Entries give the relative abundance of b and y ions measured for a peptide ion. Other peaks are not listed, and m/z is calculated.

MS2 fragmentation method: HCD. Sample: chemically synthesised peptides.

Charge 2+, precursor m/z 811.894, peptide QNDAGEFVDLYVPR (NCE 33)
175.119 953 y1
243.109 776 b2
272.172 558 y2
358.136 190 b3
371.240 114 y3
429.173 224 b4
534.303 243 y4
647.388 644 y5
762.414 381 y6
861.483 314 y7
1008.551 721 y8
1194.615 999 y10
1265.652 276 y11

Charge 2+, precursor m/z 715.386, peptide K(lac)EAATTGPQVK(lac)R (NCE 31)
175.119 351 y1
330.166 917 b2
366.182 23 b7^2
375.235 154 y2
401.203 999 b3
472.240 301 b4
474.303 146 y3
479.769 8 y8^2
515.288 63 y9^2
573.288 101 b5
628.330 78 b11^2
674.336 56 b6
699.415 559 y5
756.436 649 y6
828.410 54 b8
857.484 701 y7
956.468 7 b9
958.532 734 y8
1029.569 545 y9
1055.537 25 b10
1100.606 790 y10
1229.648 165 y11
1255.653 17 b11

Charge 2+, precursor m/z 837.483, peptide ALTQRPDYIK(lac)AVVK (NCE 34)
147.113 999 y1
185.128 174 b2
246.181 622 y2
286.176 89 b3
345.250 96 y3
416.287 173 y4
473.243 154 b8^2
570.336 195 b5
629.843 462 b10^2
665.362 154 b11^2
782.416 568 b7
945.479 338 b8
1058.563 707 b9
1258.679 278 b10
1329.716 534 b11
1428.785 509 b12
1527.853 152 b13